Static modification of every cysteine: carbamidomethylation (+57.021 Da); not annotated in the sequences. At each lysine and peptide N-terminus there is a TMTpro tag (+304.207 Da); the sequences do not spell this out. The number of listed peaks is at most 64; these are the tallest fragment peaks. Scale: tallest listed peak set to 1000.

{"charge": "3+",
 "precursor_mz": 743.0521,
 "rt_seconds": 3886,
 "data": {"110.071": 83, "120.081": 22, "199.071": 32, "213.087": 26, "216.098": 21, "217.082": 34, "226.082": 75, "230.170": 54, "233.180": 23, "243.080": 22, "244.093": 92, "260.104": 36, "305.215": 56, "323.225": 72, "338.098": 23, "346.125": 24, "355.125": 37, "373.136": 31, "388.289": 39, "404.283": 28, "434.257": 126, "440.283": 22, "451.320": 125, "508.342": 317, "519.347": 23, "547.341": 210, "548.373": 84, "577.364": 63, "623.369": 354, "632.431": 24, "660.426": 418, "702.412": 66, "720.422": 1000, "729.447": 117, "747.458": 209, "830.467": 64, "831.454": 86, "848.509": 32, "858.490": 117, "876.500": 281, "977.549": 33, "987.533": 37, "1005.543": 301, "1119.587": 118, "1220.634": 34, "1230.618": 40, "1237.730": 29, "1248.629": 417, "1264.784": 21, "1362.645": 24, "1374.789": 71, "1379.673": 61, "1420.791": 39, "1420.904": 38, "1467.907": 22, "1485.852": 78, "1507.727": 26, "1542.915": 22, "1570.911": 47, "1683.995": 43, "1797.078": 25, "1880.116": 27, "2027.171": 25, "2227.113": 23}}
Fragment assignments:
451.32	y1+
508.34	y2+
623.37	y3+
720.42	y4+
434.26	b1+
547.34	b2+
660.43	b3+
747.46	b4+
876.50	b5+
1005.54	b6+
1119.59	b7+
1248.63	b8+
1379.67	b9+
1507.73	b10+
702.41	y4-H2O+
831.45	y5-NH3+
729.45	b4-H2O+
858.49	b5-H2O+
987.53	b6-H2O+
1230.62	b8-H2O+
1362.65	b9-NH3+
519.35	a2+
632.43	a3+
848.51	a5+
977.55	a6+
1220.63	a8+
199.07	internal SE-H2O
213.09	internal PN[Deamidated]
216.10	internal EN-CO
217.08	internal SE
226.08	internal EN-H2O
244.09	internal EN
346.13	internal SEE
355.13	internal EEN-H2O
373.14	internal EEN
305.22	cleaved tag
Possible sequences:
- EILSEENEMQPN[Deamidated]GK: almost certain
Mods: deamidation on N12
Elemental formula: C82[13C]14H157N19[15N]4O34S
Error: +0.4 ppm
Matched intensity: 81%
Backbone bonds with an ion: 13 of 13
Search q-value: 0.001
Protein's organism: Rattus norvegicus
Observed mass: 2226.134 Da

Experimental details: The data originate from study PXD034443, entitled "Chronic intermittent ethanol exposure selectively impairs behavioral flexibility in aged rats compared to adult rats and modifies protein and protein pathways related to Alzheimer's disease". Taxon: Rattus norvegicus. Recorded for this sample: material: hippocampus; time: young adult (8 weeks old at start); tmt mix: ethanol gavage and water gavage rats; fraction: 11. Protease: trypsin. Instrument used: Q Exactive HF.